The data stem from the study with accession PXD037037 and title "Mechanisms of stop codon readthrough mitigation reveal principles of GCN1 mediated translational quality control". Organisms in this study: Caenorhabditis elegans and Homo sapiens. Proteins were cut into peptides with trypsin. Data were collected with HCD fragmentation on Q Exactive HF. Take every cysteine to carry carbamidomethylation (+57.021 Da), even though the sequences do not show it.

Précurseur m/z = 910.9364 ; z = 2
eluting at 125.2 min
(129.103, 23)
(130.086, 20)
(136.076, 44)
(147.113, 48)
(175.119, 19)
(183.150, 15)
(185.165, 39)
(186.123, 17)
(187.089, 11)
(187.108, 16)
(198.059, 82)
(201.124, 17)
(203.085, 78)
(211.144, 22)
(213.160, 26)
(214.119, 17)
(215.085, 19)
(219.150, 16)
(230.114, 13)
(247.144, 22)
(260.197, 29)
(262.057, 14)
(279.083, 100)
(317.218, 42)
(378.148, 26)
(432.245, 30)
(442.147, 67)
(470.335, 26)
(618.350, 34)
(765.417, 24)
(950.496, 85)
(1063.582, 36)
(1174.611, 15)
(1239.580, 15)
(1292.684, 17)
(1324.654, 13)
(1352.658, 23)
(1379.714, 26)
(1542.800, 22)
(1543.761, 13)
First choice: MM[Oxidation]YSTQIGQFSVDGIK
Match confidence: moderate, 80%
Not ruled out: M[Oxidation]MYSTQIGQFSVDGIK (very weak, 15%)
Too few site-determining ions to place the modification firmly.
Protein's organism: Caenorhabditis elegans
Peak identities (best match):
129.103,y1-H2O
130.086,y1-NH3
136.076,imm. Y
147.113,y1
187.108,internal SV
215.085,b2-CH4SO
230.114,internal TQ
260.197,y2
279.083,b2
317.218,y3
378.148,b3-CH4SO
432.245,y4
442.147,b3
618.350,y6
765.417,y7
950.496,y9
1063.582,y10
1174.611,y11-NH3
1292.684,y12
1379.714,y13